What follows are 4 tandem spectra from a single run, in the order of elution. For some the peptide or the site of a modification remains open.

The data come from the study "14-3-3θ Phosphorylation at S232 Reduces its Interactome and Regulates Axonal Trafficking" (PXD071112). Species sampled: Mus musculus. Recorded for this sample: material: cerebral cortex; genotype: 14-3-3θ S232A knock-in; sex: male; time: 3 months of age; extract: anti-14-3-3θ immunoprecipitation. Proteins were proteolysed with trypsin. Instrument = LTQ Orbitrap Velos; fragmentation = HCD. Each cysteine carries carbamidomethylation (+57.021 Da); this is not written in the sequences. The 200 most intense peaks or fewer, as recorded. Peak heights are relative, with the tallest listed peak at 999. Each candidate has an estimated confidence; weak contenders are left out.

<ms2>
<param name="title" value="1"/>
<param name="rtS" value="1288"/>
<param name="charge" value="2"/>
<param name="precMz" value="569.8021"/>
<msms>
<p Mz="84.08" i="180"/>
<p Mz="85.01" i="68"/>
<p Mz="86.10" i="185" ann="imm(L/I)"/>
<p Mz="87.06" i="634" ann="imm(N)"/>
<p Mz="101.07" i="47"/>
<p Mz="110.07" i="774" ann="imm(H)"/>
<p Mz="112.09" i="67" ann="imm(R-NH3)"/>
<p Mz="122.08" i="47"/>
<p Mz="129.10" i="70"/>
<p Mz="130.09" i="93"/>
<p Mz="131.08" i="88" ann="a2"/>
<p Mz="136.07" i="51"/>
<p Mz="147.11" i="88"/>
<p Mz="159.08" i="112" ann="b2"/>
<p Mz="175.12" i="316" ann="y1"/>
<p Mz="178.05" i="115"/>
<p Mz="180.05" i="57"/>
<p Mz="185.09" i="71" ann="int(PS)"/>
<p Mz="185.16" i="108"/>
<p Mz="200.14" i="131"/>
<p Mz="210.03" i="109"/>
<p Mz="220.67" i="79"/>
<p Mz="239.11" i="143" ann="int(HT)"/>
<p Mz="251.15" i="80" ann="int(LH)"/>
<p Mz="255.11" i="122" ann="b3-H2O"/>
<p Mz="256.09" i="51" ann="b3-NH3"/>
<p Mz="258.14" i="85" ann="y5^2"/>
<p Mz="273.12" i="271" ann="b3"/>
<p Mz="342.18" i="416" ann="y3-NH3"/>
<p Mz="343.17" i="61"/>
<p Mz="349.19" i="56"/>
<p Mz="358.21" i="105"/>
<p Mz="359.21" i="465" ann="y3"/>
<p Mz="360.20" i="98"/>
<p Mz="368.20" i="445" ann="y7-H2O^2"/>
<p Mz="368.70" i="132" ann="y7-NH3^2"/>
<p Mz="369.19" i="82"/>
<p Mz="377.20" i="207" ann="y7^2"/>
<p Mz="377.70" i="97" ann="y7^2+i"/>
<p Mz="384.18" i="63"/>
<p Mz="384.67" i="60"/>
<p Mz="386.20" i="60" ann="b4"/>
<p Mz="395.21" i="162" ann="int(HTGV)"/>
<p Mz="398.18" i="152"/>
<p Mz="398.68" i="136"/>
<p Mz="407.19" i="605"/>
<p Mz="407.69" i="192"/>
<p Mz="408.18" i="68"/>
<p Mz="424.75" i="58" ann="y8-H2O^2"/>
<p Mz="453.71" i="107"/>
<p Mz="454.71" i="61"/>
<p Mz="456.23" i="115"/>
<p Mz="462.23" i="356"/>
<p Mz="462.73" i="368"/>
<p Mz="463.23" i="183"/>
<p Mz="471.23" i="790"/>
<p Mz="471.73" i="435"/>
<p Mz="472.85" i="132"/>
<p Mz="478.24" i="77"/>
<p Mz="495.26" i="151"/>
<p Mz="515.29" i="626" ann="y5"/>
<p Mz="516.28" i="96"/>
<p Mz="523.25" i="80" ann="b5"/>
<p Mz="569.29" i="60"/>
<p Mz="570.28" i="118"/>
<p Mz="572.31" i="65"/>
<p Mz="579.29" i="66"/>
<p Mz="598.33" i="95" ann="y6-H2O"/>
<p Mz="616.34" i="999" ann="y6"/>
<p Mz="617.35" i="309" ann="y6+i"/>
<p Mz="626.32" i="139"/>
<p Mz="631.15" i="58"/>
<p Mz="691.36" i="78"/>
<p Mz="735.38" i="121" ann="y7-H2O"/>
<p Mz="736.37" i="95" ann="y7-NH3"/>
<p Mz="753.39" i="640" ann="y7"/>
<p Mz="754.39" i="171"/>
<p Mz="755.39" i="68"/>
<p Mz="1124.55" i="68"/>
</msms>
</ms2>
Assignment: ASNLHTGVPSR, almost certain, 99%
Error: +0.5 ppm

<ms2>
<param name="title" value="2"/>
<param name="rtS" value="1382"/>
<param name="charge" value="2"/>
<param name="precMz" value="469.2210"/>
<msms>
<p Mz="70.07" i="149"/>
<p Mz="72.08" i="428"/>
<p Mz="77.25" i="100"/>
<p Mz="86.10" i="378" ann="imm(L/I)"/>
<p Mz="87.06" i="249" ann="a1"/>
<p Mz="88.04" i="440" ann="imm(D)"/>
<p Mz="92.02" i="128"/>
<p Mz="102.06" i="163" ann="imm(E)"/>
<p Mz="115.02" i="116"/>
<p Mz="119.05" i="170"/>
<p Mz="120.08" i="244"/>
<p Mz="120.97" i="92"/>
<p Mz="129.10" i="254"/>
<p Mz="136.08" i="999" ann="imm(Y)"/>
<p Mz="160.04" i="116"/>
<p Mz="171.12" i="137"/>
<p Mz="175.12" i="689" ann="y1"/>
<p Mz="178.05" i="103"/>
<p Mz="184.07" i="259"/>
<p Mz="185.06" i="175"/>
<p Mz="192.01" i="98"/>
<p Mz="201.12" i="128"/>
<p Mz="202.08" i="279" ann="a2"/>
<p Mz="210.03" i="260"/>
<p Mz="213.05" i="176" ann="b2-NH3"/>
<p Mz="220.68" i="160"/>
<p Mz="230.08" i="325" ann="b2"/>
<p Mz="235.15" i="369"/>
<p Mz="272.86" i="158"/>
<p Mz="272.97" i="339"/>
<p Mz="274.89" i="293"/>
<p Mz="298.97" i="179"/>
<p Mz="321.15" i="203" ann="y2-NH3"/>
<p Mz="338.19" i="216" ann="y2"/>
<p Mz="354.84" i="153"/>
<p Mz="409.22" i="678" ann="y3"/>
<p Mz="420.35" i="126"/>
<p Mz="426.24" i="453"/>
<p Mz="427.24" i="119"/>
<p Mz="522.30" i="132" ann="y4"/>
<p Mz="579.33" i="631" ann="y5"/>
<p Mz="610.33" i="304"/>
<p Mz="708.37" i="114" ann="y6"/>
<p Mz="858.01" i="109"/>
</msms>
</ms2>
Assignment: NDEGIAYR, highly likely, 90%
Error: -2.8 ppm

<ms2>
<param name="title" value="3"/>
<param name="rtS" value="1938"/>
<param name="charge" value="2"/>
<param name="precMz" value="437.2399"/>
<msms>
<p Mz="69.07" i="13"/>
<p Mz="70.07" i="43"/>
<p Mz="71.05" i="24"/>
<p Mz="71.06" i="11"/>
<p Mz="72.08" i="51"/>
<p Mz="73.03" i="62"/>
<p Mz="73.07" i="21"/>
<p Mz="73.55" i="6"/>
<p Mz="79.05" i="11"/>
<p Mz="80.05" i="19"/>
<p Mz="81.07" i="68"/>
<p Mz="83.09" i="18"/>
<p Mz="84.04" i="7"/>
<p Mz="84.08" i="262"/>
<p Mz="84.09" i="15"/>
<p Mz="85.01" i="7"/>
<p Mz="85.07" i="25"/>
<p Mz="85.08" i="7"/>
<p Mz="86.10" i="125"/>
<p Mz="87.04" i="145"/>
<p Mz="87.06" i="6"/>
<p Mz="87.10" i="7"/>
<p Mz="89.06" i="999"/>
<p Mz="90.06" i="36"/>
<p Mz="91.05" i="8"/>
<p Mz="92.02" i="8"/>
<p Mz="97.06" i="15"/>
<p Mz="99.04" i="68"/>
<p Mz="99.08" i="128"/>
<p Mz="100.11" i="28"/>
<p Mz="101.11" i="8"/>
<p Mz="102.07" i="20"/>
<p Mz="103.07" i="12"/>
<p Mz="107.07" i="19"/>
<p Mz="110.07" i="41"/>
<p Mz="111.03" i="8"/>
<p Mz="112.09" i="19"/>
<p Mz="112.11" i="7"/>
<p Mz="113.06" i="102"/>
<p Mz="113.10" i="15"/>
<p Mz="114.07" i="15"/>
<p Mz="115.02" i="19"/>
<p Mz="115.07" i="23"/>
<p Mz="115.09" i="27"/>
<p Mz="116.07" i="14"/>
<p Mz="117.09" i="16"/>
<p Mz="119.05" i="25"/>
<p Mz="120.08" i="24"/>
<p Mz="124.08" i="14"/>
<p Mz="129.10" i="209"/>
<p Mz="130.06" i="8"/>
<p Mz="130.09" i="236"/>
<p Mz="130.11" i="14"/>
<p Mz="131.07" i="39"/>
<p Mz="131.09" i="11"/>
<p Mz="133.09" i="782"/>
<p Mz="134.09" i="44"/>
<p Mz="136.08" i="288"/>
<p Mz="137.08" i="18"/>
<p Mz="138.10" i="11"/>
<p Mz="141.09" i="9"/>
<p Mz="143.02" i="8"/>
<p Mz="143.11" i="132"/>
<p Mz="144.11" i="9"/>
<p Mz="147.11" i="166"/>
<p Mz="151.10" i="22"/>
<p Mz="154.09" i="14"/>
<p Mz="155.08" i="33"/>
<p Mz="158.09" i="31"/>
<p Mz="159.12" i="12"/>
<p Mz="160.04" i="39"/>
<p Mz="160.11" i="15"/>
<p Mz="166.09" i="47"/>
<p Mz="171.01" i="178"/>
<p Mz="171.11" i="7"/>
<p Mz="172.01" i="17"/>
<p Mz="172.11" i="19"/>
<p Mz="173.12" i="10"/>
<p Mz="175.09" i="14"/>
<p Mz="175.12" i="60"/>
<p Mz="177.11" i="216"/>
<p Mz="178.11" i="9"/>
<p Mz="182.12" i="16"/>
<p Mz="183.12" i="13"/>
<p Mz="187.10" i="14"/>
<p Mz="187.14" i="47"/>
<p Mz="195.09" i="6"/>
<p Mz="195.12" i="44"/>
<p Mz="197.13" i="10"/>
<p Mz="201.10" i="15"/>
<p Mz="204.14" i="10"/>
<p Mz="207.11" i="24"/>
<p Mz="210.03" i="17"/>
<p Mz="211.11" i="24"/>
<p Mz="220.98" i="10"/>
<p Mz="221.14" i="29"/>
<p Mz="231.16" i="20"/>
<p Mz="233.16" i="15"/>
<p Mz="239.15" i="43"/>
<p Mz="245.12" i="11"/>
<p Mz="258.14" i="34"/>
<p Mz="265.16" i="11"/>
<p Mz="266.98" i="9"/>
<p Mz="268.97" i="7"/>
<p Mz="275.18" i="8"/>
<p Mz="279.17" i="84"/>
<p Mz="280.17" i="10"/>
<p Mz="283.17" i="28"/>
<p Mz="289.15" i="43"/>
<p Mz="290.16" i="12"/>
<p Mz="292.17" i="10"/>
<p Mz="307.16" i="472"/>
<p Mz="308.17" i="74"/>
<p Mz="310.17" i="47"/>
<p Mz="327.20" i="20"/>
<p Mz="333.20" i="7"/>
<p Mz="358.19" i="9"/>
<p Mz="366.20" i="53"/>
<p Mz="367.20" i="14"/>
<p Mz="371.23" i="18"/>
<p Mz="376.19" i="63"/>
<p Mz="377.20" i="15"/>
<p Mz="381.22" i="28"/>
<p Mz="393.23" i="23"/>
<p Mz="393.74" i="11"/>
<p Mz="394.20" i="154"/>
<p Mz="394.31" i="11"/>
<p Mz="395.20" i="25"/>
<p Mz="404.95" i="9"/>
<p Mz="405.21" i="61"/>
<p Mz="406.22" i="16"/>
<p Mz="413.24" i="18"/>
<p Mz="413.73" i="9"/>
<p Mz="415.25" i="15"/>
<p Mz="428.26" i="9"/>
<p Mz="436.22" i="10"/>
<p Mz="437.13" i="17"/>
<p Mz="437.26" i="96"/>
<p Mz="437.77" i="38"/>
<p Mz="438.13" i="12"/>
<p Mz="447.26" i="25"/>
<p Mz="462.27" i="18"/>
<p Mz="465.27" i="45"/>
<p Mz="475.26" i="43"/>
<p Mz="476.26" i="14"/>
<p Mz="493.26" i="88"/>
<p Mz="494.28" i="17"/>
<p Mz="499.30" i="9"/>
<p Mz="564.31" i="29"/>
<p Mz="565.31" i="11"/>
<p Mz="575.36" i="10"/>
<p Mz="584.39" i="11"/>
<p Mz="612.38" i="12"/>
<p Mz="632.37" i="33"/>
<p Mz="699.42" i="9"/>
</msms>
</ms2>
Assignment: no reliable match

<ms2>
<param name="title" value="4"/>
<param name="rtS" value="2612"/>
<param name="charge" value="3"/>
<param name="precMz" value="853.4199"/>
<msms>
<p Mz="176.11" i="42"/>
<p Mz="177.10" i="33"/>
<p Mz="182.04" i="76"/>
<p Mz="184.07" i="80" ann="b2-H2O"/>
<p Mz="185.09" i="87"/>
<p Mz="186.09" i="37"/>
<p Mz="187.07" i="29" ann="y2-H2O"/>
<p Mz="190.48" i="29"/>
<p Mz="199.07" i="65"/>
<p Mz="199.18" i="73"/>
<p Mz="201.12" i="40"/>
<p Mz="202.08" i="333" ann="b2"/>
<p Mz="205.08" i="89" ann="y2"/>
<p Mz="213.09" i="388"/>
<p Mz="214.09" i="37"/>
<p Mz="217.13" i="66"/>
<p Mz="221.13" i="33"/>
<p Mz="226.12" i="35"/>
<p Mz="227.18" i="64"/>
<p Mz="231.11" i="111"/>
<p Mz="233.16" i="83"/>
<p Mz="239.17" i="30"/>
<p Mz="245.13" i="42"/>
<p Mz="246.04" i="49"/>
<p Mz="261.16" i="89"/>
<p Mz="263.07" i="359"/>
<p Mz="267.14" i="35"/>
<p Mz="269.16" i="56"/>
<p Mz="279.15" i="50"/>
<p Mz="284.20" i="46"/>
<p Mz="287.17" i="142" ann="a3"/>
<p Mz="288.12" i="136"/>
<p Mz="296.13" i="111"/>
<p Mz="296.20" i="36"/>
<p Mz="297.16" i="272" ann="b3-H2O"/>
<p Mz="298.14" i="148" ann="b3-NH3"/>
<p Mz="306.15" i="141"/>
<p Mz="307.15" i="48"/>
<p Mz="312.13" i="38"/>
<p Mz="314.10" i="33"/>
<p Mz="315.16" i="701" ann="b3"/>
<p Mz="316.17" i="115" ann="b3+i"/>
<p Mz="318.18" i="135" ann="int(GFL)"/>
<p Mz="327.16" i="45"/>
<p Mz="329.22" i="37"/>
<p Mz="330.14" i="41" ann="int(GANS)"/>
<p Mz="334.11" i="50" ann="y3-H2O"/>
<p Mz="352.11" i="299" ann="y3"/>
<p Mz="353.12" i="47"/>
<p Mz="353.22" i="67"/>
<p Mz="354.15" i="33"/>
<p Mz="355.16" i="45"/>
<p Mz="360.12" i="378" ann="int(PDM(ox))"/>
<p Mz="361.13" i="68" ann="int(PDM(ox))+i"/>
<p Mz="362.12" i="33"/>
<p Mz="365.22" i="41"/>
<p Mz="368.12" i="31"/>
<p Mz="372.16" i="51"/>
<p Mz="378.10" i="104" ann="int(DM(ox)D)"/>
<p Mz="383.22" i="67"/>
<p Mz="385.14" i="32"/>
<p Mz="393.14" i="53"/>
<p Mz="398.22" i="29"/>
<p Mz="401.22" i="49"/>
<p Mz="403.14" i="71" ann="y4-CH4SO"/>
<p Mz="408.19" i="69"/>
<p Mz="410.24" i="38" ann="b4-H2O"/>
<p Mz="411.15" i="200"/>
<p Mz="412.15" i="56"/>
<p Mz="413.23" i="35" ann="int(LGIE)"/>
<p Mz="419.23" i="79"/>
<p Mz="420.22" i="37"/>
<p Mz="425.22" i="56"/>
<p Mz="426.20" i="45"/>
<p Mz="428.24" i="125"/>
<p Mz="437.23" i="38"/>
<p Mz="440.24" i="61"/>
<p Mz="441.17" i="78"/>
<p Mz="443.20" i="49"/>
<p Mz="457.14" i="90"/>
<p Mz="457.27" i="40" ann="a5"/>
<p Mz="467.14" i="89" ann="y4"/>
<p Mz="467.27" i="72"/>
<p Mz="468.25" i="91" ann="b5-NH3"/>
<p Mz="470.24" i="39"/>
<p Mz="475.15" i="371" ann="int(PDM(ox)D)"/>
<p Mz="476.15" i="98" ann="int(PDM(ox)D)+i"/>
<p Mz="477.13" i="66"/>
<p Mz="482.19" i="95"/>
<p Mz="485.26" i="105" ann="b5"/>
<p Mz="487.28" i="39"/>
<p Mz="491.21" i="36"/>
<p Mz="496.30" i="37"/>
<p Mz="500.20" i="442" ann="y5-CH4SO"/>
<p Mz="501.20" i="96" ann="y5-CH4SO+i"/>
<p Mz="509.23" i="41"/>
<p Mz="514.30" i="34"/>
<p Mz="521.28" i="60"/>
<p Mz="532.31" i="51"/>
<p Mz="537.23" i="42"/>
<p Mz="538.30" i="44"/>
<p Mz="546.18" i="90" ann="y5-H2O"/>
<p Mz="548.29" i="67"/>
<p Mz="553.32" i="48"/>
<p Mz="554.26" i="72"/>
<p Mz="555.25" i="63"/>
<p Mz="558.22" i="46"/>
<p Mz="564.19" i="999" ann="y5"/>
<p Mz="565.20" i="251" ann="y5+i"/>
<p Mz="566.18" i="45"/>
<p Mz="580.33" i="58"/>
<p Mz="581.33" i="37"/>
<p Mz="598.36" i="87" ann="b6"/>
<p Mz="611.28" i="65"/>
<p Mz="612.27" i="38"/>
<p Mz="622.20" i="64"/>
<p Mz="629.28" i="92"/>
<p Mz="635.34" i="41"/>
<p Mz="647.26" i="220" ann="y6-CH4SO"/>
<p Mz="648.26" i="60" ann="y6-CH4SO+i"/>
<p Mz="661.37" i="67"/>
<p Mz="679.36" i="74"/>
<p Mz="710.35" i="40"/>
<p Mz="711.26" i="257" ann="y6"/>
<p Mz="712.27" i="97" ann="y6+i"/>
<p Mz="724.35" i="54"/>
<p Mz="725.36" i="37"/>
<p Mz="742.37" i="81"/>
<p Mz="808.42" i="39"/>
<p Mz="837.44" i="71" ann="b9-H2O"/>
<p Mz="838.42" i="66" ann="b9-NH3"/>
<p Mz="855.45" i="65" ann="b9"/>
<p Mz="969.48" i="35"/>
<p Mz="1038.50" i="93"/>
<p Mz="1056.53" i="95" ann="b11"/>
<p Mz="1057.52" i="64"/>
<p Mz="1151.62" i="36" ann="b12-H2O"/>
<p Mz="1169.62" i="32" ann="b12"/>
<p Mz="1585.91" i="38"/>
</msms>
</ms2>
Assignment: NSLLGIEGANSIFTGFLLFPDM(ox)DA, highly likely, 90%
Error: -1.2 ppm